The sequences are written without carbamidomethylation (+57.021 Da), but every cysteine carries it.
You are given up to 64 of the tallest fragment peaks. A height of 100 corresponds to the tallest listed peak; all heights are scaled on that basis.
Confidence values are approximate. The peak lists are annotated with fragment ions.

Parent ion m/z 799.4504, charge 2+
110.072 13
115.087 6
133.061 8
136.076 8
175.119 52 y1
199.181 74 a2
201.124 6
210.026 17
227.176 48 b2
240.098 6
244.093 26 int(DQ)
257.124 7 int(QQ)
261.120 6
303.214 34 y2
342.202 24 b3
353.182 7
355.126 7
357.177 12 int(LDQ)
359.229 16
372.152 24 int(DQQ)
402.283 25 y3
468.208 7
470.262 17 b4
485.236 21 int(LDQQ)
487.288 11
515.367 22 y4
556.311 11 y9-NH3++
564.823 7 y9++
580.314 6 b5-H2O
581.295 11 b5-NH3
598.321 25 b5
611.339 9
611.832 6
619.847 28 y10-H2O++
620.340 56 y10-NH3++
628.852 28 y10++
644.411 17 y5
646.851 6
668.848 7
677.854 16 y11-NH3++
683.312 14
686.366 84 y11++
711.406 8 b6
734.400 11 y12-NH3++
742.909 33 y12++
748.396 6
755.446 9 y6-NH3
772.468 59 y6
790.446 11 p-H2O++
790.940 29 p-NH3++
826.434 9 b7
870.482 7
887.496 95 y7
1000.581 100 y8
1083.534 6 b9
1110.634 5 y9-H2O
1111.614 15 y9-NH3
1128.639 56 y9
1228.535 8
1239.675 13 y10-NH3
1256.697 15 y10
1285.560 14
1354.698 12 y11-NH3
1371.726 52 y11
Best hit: LLDQQLDQELVKR
Conf.: firm, 99%
Competing matches: nothing close
PTMs: none; Elemental formula: C69H120N20O23; Calculated mass: 1596.8835 Da; Precursor error: +1.7 ppm; Bonds covered: 12 of 12; Observed mass: 1596.886 Da

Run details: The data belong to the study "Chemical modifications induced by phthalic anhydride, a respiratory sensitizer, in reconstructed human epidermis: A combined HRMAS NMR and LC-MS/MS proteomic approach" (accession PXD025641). Biological source: Homo sapiens. Sample details: material: reconstructed human epidermis. The digest was prepared with trypsin. MS used: Q Exactive HF.